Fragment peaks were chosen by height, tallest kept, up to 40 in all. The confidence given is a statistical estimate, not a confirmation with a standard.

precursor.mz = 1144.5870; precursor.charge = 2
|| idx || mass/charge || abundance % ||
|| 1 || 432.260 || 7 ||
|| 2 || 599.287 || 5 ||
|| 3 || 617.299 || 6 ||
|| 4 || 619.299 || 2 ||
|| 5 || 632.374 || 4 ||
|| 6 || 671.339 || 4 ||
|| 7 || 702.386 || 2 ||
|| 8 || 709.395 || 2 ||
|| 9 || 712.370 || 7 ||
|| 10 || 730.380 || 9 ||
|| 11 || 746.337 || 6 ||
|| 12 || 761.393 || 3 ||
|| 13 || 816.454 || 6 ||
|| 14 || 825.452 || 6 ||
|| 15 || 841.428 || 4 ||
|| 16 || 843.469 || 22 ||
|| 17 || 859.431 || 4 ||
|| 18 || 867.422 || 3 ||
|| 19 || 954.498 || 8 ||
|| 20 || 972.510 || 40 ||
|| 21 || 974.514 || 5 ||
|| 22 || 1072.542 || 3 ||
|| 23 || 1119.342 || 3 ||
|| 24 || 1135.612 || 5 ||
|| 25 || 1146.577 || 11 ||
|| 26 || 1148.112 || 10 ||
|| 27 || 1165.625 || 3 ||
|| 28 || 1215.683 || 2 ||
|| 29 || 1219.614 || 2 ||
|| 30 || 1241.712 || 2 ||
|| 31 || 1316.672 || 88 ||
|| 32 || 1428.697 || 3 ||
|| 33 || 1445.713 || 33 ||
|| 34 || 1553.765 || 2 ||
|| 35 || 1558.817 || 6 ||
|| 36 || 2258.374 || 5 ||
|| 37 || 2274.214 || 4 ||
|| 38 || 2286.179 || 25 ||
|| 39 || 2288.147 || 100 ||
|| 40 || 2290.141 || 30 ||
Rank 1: LLC(cam)ETLLEPGC(cam)QLESLWVK [90%]
Modifications: carbamidomethylation on C3 and carbamidomethylation on C11
Error: +0.1 ppm
Bonds covered: 7 of 18
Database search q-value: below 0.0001
Protein match: Ribonuclease inhibitor (RNH1, P13489)
Protein positions: 303-321
Protein's organism: Homo sapiens
Matched peaks: y3 = 432.260, b5-H2O = 599.287, b5 = 617.299, y5 = 632.374, a6 = 702.386, b6-H2O = 712.370, b6 = 730.380, b7-H2O = 825.452, b7 = 843.469, b8-H2O = 954.498, b8 = 972.510, y10 = 1219.614, y11 = 1316.672, y12-NH3 = 1428.697, y12 = 1445.713, y13 = 1558.817

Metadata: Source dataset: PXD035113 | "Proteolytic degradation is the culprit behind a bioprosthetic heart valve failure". Organism of origin: Homo sapiens. The peptides come from proteins digested with trypsin. Which instrument? maXis.